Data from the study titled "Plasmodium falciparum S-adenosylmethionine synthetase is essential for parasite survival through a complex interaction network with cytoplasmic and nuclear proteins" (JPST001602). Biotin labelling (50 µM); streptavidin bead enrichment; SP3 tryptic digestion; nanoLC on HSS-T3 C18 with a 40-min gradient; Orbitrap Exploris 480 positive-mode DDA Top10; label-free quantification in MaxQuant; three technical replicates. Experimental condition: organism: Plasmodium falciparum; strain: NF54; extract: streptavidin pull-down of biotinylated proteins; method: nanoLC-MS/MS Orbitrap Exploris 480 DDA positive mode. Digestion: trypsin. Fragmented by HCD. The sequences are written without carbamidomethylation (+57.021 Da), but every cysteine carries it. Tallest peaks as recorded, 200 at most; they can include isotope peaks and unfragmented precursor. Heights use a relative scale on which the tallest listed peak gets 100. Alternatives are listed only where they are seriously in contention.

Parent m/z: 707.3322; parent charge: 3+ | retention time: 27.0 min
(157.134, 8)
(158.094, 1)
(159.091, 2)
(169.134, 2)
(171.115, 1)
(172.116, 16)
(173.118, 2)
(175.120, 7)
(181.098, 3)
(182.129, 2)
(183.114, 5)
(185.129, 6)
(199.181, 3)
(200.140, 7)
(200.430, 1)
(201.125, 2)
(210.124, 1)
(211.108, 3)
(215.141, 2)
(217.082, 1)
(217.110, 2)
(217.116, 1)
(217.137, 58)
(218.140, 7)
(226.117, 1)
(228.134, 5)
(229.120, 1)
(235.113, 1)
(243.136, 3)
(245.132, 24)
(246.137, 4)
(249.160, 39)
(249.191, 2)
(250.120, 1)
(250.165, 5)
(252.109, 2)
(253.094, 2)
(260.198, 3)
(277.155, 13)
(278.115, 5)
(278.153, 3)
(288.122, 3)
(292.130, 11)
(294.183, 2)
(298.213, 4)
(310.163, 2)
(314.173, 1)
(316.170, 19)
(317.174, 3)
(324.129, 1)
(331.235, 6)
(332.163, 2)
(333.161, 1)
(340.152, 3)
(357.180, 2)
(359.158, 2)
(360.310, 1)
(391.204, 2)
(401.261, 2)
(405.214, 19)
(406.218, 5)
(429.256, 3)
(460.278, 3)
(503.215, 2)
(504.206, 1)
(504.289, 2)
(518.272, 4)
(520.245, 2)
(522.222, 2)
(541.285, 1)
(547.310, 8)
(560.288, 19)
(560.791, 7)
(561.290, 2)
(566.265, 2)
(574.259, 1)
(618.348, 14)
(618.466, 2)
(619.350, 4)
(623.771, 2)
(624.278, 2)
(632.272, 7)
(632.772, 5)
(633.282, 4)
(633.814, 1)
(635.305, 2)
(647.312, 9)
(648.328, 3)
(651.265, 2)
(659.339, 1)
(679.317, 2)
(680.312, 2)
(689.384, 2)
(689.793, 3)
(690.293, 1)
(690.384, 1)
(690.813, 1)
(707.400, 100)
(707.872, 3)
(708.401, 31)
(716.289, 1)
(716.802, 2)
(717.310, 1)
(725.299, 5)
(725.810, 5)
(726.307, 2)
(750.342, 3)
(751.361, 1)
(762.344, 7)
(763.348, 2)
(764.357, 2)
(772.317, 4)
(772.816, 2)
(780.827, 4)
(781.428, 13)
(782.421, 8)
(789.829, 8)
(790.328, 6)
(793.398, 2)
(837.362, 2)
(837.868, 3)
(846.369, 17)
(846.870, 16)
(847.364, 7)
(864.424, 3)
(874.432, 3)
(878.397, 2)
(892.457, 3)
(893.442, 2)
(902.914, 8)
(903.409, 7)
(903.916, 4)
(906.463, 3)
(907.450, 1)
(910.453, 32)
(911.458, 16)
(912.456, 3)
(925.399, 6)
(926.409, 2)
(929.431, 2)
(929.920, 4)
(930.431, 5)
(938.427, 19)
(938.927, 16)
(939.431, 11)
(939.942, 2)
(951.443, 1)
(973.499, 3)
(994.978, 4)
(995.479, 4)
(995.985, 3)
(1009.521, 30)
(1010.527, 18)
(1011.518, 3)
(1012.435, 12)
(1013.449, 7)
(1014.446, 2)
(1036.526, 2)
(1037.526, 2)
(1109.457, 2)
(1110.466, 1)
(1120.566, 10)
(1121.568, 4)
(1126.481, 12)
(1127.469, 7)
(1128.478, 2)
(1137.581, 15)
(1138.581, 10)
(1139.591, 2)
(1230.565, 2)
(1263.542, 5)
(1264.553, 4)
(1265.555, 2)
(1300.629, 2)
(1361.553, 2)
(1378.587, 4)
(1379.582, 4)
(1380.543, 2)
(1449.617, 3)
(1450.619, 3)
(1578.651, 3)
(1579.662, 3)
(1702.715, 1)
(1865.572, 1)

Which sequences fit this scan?
MLAIIEADHNSYDENTQR
P(correct): 99%
Lower-ranked matches: nothing close

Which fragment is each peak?
217.14 [a2], 245.13 [b2], 316.17 [b3], 938.43 [y16++], 846.37 [y14++], 938.93 [y16++ iso1], 846.87 [y14++ iso1], 1126.48 [y9], 1012.44 [y8], 939.43 [y16++ iso2], 647.31 [y5], 902.91 [y15++], 789.83 [y13++], 632.27 [y10++], 903.41 [y15++ iso1], 762.34 [y6], 218.14 [a2 iso1], 175.12 [y1], 847.36 [y14++ iso2], 790.33 [y13++ iso1], 925.40 [y7], 632.77 [y10++ iso1], 725.30 [y12++], 1263.54 [y10], 1378.59 [y11], 995.48 [y17++ iso1], 298.21 [LAI internal], 780.83 [y13-H2O++], 1264.55 [y10 iso1], 929.92 [y16-NH3++], 246.14 [b2 iso1], 1379.58 [y11 iso1], 518.27 [y4], 994.98 [y17++], 903.92 [y15++ iso2], 1450.62 [y12 iso1], 1449.62 [y12], 689.79 [y11++], 317.17 [b3 iso1], 837.87 [y14-NH3++], 429.26 [b4], 995.99 [y17++ iso2], 1579.66 [y13 iso1], 1578.65 [y13], 929.43 [y16-H2O++], 624.28 [y10-NH3++ iso1], 763.35 [y6 iso1], 837.36 [y14-H2O++], 716.80 [y12-NH3++], 764.36 [y6 iso2], 1265.56 [y10 iso2], 1361.55 [y11-NH3], 926.41 [y7 iso1], 401.26 [a4], 1109.46 [y9-NH3], 623.77 [y10-NH3++], 717.31 [y12-NH3++ iso1], 314.17 [IEA internal], 1110.47 [y9-NH3 iso1], 690.29 [y11++ iso1], 716.29 [y12-H2O++], 158.09 [y1-NH3]
Likely also present: LYQVEYASEAIK (2+, m/z 707.37): 260.20 [y2], 277.16 [b2], 331.24 [y3], 405.21 [b3], 460.28 [y4], 547.31 [y5], 618.35 [y6], 910.45 [y8], 1009.52 [y9], 1137.58 [y10]